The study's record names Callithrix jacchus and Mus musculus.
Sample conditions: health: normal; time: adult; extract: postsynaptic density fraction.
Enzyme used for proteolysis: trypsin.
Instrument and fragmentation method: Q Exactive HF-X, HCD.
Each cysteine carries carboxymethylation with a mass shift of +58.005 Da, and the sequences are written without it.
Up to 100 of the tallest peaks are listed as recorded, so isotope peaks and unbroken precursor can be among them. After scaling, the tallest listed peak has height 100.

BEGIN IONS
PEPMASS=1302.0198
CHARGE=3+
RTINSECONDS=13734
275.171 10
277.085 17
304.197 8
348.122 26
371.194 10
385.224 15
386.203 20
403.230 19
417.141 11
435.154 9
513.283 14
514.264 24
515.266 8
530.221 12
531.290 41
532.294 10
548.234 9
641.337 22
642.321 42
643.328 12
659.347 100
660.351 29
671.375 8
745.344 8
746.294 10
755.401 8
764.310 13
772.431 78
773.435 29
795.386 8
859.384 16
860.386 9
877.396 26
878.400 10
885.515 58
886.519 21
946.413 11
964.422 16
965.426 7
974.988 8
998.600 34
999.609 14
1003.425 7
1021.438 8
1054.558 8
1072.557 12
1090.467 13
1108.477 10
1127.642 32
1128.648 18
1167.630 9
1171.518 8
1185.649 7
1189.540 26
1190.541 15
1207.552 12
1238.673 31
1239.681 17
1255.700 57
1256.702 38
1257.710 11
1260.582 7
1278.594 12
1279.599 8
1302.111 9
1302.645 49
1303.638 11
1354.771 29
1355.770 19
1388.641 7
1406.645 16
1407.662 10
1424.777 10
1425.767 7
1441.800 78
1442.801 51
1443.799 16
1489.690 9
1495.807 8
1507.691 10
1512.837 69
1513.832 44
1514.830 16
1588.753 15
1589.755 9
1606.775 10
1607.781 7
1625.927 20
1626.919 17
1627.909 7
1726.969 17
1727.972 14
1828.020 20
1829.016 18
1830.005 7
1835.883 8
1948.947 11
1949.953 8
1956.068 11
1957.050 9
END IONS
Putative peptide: M(ox)EASLSELSGSVAQTVTQLQTTLASVQELLIQQQQK
Match probability: 0.90
PTMs: oxidation on M1
Chemical formula: C165H283N45O61S
Precursor mass error: +5.9 ppm
Cleavages seen: 31 of 35
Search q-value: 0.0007
From protein: Peroxisomal membrane protein PEX14 (PEX14, U3C3M4)
Measured neutral mass: 3903.038 Da
Order not fixed by the main ion series: M1-E2, S6-E7, T17-Q18, Q35-K36
Peaks accounted for:
275.171	y2
403.230	y3
531.290	y4
659.347	y5
772.431	y6
885.515	y7
998.600	y8
1127.642	y9
1255.700	y10
1354.771	y11
1441.800	y12
1512.837	y13
1625.927	y14
1726.969	y15
1828.020	y16
1956.068	y17
277.085	b2
348.122	b3
435.154	b4
548.234	b5
764.310	b7
877.396	b8
964.422	b9
1021.438	b10
1108.477	b11
1207.552	b12
1278.594	b13
1406.645	b14
1507.691	b15
1606.775	b16
1835.883	b18
1948.947	b19
386.203	y3-17
514.264	y4-17
642.321	y5-17
755.401	y6-17
1238.673	y10-17
1424.777	y12-17
1495.807	y13-17
417.141	b4-18
530.221	b5-18
746.294	b7-18
859.384	b8-18
946.413	b9-18
1090.467	b11-18
1189.540	b12-18
1260.582	b13-18
1388.641	b14-18
1489.690	b15-18
1588.753	b16-18
371.194	int QEL
515.266	y4-17+i
532.294	y4+i
643.328	y5-17+i
660.351	y5+i
773.435	y6+i
860.386	b8-18+i
878.400	b8+i
886.519	y7+i
965.426	b9+i
999.609	y8+i
1128.648	y9+i
1190.541	b12-18+i
1239.681	y10-17+i
1256.702	y10+i
1257.710	y10+2i
1279.599	b13+i
1355.770	y11+i
1442.801	y12+i
1443.799	y12+2i
1513.832	y13+i
1514.830	y13+2i
1589.755	b16-18+i
1607.781	b16+i
1626.919	y14+i
1627.909	y14+2i
1727.972	y15+i
1829.016	y16+i
1830.005	y16+2i
1949.953	b19+i